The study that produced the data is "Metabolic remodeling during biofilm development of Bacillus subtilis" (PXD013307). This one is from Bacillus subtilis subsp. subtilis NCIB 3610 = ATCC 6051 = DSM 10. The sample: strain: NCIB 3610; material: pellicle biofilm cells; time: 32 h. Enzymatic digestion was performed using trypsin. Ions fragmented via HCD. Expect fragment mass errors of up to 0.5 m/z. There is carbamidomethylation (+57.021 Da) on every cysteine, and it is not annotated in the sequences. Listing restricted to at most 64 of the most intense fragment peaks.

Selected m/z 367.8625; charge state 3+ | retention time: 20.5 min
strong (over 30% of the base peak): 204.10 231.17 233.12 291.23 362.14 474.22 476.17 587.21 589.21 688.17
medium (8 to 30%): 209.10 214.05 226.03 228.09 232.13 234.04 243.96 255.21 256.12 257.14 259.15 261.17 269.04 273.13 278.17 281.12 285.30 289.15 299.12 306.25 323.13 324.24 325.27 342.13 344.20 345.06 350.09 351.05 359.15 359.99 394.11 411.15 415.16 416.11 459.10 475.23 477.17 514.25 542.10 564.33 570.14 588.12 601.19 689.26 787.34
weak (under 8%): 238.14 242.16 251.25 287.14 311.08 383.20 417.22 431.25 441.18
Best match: TAAAVSSVHMK
Estimated confidence: 99%
Formula: C46H80N14O15S | Precursor error: +0.8 ppm | Intensity explained: 21% | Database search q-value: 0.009 | Species: Bacillus subtilis
Assigned peaks: 278.17 is y2 +MK, 415.16 is y3 +H, 514.25 is y4 +V, 601.19 is y5 +S, 688.17 is y6 +S, 345.06 is y6++, 787.34 is y7 +V, 394.11 is y7++, 243.96 is b3 +TAA, 251.25 is b6++ +AVS, 344.20 is b8++ +SV, 226.03 is b3-H2O, 242.16 is b6-H2O++, 362.14 is p-H2O+++, 689.26 is y6 isotope